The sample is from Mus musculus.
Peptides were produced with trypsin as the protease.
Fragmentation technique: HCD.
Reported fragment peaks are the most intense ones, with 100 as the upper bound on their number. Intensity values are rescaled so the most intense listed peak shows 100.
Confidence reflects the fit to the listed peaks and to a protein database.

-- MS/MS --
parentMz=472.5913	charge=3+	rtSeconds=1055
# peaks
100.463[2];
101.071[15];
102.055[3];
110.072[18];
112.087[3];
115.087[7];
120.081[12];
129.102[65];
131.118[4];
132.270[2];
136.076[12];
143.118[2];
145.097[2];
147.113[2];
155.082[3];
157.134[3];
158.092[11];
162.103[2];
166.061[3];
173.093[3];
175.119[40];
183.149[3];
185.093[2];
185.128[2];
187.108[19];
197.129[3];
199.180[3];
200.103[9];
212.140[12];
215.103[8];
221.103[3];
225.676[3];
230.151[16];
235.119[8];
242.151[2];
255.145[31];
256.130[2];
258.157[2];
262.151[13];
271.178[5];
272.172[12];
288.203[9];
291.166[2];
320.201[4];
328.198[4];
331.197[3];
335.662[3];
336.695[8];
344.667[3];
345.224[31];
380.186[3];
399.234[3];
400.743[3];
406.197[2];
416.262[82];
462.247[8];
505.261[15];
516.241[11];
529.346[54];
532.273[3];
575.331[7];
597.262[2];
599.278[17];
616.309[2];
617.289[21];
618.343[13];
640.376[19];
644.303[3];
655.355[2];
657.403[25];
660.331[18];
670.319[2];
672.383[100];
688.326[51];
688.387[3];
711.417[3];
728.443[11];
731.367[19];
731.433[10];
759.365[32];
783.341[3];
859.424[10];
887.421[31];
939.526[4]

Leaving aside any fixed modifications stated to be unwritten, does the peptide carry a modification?
Modifications to report: none.

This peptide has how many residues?
It contains 13 residues.

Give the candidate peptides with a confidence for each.
TREETAAQLAGLR
How sure: confident, 99%

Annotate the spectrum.
101.07 (imm(Q)) | 102.06 (imm(E)) | 112.09 (imm(R-NH3)) | 145.10 (int(TA-CO)) | 155.08 (int(TA-H2O)) | 157.13 (int(LA-CO)) | 158.09 (y1-NH3) | 173.09 (int(TA)) | 175.12 (y1) | 185.13 (int(LA)) | 200.10 (int(AQ)) | 242.15 (int(QL)) | 258.16 (b2) | 271.18 (y2-NH3) | 288.20 (y2) | 328.20 (y3-NH3) | 335.66 (b6-H2O++) | 344.67 (b6++) | 345.22 (y3) | 380.19 (b7++) | 399.23 (y4-NH3) | 416.26 (y4) | 516.24 (b4) | 529.35 (y5) | 599.28 (b5-H2O) | 617.29 (b5) | 640.38 (y6-NH3) | 657.40 (y6) | 660.33 (a6) | 670.32 (b6-H2O) | 688.33 (b6) | 711.42 (y7-NH3) | 728.44 (y7) | 731.37 (a7) | 759.37 (b7) | 859.42 (a8) | 887.42 (b8)

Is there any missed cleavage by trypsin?
1, namely after R2.

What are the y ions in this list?
y1, y2, y3, y4, y5, y6 and y7.